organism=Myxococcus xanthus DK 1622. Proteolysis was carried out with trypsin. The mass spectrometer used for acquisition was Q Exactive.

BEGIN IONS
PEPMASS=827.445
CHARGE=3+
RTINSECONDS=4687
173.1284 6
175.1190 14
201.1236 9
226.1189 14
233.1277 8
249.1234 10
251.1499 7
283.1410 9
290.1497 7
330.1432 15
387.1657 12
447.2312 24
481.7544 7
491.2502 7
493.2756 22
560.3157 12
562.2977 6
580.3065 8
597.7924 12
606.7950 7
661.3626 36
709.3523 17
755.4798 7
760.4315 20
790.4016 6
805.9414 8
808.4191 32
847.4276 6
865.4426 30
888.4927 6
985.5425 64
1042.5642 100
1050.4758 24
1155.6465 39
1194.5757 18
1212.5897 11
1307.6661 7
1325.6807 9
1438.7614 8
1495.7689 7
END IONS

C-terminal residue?
R = arginine.

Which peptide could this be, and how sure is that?
* LHETVEVGPYSIIGPQVTIGAGSR | 99%

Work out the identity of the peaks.
175.1190 (y1) | 447.2312 (y5) | 560.3157 (y6) | 661.3626 (y7) | 760.4315 (y8) | 888.4927 (y9) | 985.5425 (y10) | 493.2756 (y10^2) | 1042.5642 (y11) | 1155.6465 (y12) | 251.1499 (b2) | 580.3065 (b5) | 709.3523 (b6) | 808.4191 (b7) | 865.4426 (b8) | 481.7544 (b9^2) | 1212.5897 (b11) | 606.7950 (b11^2) | 1325.6807 (b12) | 1438.7614 (b13) | 1495.7689 (b14) | 562.2977 (b5-H2O) | 847.4276 (b8-H2O) | 1194.5757 (b11-H2O) | 597.7924 (b11-H2O^2) | 1307.6661 (b12-H2O) | 173.1284 (internal TV-CO) | 201.1236 (internal TV) | 226.1189 (internal PQ) | 283.1410 (internal GPQ)

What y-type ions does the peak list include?
y1, y5, y6, y7, y8, y9, y10, y11 and y12.

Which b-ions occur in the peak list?
b2, b5, b6, b7, b8, b9, b11, b12, b13 and b14.

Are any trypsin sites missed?
Zero missed sites.